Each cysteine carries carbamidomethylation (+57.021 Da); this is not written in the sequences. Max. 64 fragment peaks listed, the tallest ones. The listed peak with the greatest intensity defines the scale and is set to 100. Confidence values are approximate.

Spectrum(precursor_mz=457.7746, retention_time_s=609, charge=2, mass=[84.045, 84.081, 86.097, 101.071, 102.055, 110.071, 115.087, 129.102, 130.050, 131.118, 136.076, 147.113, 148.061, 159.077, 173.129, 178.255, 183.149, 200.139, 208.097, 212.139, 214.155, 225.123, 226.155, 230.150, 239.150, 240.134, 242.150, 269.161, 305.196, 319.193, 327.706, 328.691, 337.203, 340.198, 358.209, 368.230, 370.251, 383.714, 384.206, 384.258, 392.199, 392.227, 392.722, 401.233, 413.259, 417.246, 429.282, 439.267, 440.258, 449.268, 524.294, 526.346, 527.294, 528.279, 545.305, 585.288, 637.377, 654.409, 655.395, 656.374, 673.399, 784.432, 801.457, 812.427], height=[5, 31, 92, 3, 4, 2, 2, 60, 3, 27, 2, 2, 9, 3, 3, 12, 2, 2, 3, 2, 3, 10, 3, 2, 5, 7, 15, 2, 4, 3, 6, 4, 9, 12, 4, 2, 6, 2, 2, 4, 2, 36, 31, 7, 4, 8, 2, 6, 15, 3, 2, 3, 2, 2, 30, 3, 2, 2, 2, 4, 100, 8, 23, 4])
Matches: {"IQKQRIE": "99%"}
Modifications: none
Precursor mass error: +0.1 ppm
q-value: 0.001
Explained peaks: 148.061 (y1), 417.246 (y3), 545.305 (y4), 673.399 (y5), 337.203 (y5++), 801.457 (y6), 401.233 (y6++), 242.150 (b2), 654.409 (b5), 327.706 (b5++), 130.050 (y1-H2O), 527.294 (y4-H2O), 528.279 (y4-NH3), 655.395 (y5-H2O), 656.374 (y5-NH3), 328.691 (y5-NH3++), 784.432 (y6-NH3), 392.227 (y6-H2O++), 392.722 (y6-NH3++), 225.123 (b2-NH3), 637.377 (b5-NH3), 319.193 (b5-NH3++), 214.155 (a2), 413.259 (internal-KQR), 526.346 (internal-KQRI), 84.045 (imm. E-H2O), 84.081 (imm. K-NH3), 86.097 (imm. L/I), 101.071 (imm. Q), 102.055 (imm. E)

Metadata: Sample: Homo sapiens. The study examines how ACAD10 and ACAD11 metabolize 4-hydroxy fatty acids and how ACAD10 is internally cleaved during maturation. This dataset contains proteomic analysis of HA-tagged ACAD10 pulled down from HepG2 cells, used to map the internal cleavage site of ACAD10 by searching with trypsin or GluC (semi-specific) digestion settings. Conditions of this sample: material: cell lysate affinity pull-down; extract: anti-HA pull-down. The protein sample was treated with Glu-C for digestion. The instrument in this experiment was Orbitrap Fusion Lumos; ions were fragmented by HCD.